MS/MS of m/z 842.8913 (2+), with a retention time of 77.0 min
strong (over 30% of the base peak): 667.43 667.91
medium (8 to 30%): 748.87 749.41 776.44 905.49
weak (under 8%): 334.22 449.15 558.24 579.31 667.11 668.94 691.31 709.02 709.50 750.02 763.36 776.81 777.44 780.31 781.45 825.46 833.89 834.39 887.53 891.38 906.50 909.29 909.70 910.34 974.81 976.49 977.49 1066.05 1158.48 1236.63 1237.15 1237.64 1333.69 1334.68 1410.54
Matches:
* STYPPYAEPAAFDGAK: highly likely
Modifications: none; Elemental formula: C78H109N17O25; Calculated mass: 1683.7781 Da; Bonds covered: 6 of 15; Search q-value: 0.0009; Taxon: Prymnesium parvum; Neutral mass: 1683.768 Da; Cleavage: one end was not made by the enzyme; Residues whose order the peaks leave open: S1-T2, P5-Y6, P9-K16
Ion assignments: 334.22 b3-H2O, 449.15 b4, 667.43 y13²⁺, 691.31 b6-H2O, 709.50 b6, 748.87 y14²⁺, 776.44 y8, 780.31 b7, 781.45 b7 M+1, 833.89 p-H2O²⁺, 891.38 b8-H2O, 905.49 y9, 906.50 y9 M+1, 909.29 b8, 976.49 y10, 977.49 y10 M+1, 1236.63 y12, 1333.69 y13, 1334.68 y13 M+1

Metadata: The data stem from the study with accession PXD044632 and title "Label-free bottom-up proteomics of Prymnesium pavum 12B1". Biological source: Prymnesium parvum. The sample: strain: 12B1; material: lyophilized cell pellet; extract: tryptic peptides (urea/SDS lysate). Cleavage enzyme: trypsin. The instrument was Orbitrap Fusion, and the fragmentation method was CID. The fragment scans are low resolution (about ±0.5 m/z).